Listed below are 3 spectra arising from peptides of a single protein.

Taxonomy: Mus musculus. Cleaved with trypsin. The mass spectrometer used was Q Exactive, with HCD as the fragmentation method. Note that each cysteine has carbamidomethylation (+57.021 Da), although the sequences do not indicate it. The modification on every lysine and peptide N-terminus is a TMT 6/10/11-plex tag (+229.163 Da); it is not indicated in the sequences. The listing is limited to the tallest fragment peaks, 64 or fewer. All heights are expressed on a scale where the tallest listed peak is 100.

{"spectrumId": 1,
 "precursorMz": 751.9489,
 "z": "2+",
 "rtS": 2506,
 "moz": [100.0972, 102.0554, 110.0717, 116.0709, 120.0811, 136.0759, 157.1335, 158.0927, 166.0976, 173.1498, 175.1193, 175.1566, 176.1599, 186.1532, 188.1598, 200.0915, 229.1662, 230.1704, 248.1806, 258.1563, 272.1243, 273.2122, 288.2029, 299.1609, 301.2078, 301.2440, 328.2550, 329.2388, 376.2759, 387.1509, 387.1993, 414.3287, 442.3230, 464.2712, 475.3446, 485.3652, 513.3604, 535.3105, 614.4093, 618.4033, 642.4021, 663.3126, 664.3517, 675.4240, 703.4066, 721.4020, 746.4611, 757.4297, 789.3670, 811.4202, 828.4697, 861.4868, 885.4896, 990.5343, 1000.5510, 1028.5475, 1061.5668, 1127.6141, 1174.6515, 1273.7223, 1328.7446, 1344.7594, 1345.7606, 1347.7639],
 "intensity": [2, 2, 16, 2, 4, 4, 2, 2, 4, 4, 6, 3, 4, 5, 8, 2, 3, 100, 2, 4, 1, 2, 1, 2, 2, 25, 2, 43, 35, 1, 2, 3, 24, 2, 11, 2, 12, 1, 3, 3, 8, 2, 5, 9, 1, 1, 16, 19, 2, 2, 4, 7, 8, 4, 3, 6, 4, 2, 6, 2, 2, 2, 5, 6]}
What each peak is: 230.1704 [tag ion], 329.2388 [b1], 376.2759 [y1], 301.2440 [a1], 442.3230 [b2], 757.4297 [b5], 746.4611 [y5], 513.3604 [b3], 475.3446 [y2], 675.4240 [y4], 885.4896 [b7], 642.4021 [b4], 861.4868 [y6], 1028.5475 [b8], 1174.6515 [y9], 828.4697 [b6], 1061.5668 [y8], 990.5343 [y7], 414.3287 [a2], 618.4033 [y3], 1000.5510 [a8], 614.4093 [a4], 1127.6141 [b9], 102.0554 [immonium E], 485.3652 [a3], 272.1243 [internal-AGE(me)], 387.1509 [internal-AEDA]
Best hit: VLAEDAGE(me)VK
Posterior probability: 0.90

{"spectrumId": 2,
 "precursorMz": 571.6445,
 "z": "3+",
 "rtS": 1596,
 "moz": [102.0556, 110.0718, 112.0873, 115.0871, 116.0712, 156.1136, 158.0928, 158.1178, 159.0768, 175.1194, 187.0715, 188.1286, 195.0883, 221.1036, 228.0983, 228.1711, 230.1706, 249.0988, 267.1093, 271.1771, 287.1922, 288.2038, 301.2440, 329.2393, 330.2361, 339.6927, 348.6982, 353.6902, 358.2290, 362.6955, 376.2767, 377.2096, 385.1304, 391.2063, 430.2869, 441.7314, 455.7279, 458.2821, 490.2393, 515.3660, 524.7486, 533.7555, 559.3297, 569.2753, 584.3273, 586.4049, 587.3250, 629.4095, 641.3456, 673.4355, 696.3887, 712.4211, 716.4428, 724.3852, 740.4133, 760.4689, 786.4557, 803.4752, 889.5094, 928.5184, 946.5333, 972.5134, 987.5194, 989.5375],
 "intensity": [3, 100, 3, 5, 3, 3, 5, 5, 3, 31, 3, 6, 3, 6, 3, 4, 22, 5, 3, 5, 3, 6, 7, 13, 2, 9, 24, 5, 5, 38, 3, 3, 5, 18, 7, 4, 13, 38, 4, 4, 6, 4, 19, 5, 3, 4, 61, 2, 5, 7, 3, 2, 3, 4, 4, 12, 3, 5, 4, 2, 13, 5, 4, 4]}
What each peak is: 110.0718 [immonium H], 587.3250 [b3], 362.6955 [b4²⁺], 458.2821 [b2], 175.1194 [y1], 230.1706 [tag ion], 559.3297 [a3], 391.2063 [b5²⁺], 455.7279 [b6²⁺], 329.2393 [b1], 430.2869 [a2], 301.2440 [a1], 288.2038 [y2], 803.4752 [y7], 569.2753 [b9-H2O²⁺], 158.0928 [y1-NH3], 353.6902 [b4-H2O²⁺], 249.0988 [internal-EH-H2O], 972.5134 [y9-NH3], 271.1771 [y2-NH3], 490.2393 [b7-H2O²⁺], 724.3852 [b4], 989.5375 [y9], 533.7555 [b8-H2O²⁺], 267.1093 [internal-EH], 159.0768 [internal-SA], 195.0883 [internal-HG], 102.0556 [immonium E], 187.0715 [internal-GE], 786.4557 [y7-NH3], 716.4428 [y6], 696.3887 [a4], 112.0873 [immonium R-NH3], 629.4095 [y5]
Best hit: VEEHGESSALR(cit)IR
Posterior probability: 0.90

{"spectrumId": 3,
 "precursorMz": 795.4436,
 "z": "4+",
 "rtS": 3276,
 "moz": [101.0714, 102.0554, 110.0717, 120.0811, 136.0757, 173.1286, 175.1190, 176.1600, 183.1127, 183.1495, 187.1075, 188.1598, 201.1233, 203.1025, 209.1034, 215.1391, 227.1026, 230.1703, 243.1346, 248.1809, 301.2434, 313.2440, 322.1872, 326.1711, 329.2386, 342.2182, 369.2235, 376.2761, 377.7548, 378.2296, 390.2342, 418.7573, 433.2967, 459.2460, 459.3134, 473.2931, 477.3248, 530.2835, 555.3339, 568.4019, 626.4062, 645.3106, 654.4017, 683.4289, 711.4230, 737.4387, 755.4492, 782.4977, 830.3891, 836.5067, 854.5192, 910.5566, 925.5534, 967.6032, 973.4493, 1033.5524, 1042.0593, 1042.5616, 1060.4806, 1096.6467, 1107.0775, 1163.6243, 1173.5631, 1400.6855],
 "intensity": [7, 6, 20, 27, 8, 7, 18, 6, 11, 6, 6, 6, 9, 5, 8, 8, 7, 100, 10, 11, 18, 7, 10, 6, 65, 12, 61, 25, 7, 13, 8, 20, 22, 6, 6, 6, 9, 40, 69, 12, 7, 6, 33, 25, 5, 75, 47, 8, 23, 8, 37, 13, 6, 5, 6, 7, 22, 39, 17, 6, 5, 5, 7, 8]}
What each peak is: 230.1703 [tag ion], 737.4387 [b5-H2O], 555.3339 [b3], 329.2386 [b1], 755.4492 [b5], 530.2835 [y4], 1042.5616 [y16²⁺ iso1], 854.5192 [b6], 654.4017 [b4], 120.0811 [immonium F], 683.4289 [internal-PLKD], 830.3891 [y7], 1042.0593 [y16²⁺], 110.0717 [immonium H], 175.1190 [y1], 301.2434 [a1], 1060.4806 [y9], 910.5566 [internal-PLKDVQ], 568.4019 [internal-PLK], 183.1127 [internal-VT-H2O], 322.1872 [y2], 243.1346 [internal-LE], 201.1233 [internal-VT], 215.1391 [internal-LE-CO], 782.4977 [internal-PLKDV], 209.1034 [internal-AH], 836.5067 [b6-H2O], 1400.6855 [y12], 101.0714 [immonium Q], 1033.5524 [y16-NH3²⁺], 1173.5631 [y10], 173.1286 [internal-VT-CO], 626.4062 [a4], 227.1026 [internal-PE], 1096.6467 [b8], 459.2460 [y3], 973.4493 [y8], 645.3106 [y5], 102.0554 [immonium E], 326.1711 [internal-PEV], 473.2931 [internal-KD], 967.6032 [b7]
Best hit: VPEVTVLEPLKDVQLSE(me)GQDAHFR
Posterior probability: 0.90

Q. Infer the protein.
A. Obscurin (Obscn, A2AAJ9).